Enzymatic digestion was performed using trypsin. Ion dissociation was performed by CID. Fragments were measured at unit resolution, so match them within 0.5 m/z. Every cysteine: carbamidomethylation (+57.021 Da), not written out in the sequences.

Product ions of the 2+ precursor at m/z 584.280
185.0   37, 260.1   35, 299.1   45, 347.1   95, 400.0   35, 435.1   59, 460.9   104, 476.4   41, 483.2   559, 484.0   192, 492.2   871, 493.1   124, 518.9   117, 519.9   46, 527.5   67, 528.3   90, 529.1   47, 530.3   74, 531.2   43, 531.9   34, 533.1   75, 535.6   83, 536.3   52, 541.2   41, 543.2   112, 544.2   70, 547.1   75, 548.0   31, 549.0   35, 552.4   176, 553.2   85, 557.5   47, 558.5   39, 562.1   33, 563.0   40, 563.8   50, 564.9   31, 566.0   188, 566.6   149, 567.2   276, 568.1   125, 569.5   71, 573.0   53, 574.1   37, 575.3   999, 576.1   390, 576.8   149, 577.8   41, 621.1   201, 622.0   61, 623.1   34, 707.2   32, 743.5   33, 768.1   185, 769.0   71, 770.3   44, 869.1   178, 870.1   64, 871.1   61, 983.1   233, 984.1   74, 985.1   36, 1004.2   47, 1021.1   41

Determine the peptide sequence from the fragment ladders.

For the precursor at m/z 584.280 in charge state 2+, the neutral mass is 1166.545 Da.

y fragments, read from the C-terminus, starting with one water and one proton (19.018):
y2 260.1: +241.1 = maybe K/Q + L/I; order not shown
y3 347.1: +87.0 = S
y4 460.9: +113.8 = N
y5 621.1: +160.2 = C(+57.02)
y6 768.1: +147.0 = maybe F, or M(+15.99)
y7 869.1: +101.0 = T
y8 983.1: +114.0 = N
What remains between the final y ion and the whole peptide (MH+)? 184.5 = maybe A + L/I, or P + S; order not shown

Start at 1.007 (a proton) and follow the b series from the N-terminus:
b2 185.0: +184.0 = maybe A + L/I, or P + S; order not shown
b3 299.1: +114.1 = N
b4 400.0: +100.9 = T
b5 547.1: +147.1 = maybe F, or M(+15.99)
b6 707.2: +160.1 = C(+57.02)

That gives {184.0}NT{147.1}CNS{241.1}; these steps do not settle the rest.

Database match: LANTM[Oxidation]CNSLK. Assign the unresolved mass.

LA weighs 184.121, for the gap of 184.0.
M[Oxidation] weighs 147.035, for the gap of 147.1.
LK weighs 241.179, for the gap of 241.1.
The peptide's calculated mass is 1166.542 Da.

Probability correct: 99%
Annotated peaks: 185.0 [b2] | 260.1 [y2] | 299.1 [b3] | 347.1 [y3] | 400.0 [b4] | 435.1 [y7++] | 460.9 [y4] | 483.2 [y8-H2O++] | 492.2 [y8++] | 527.5 [y9++] | 547.1 [b5] | 548.0 [b5 13C] | 575.3 [parent-H2O++] | 621.1 [y5] | 622.0 [y5 13C] | 707.2 [b6] | 768.1 [y6] | 769.0 [y6 13C] | 869.1 [y7] | 870.1 [y7 13C] | 983.1 [y8] | 984.1 [y8 13C] | 1004.2 [b9-NH3]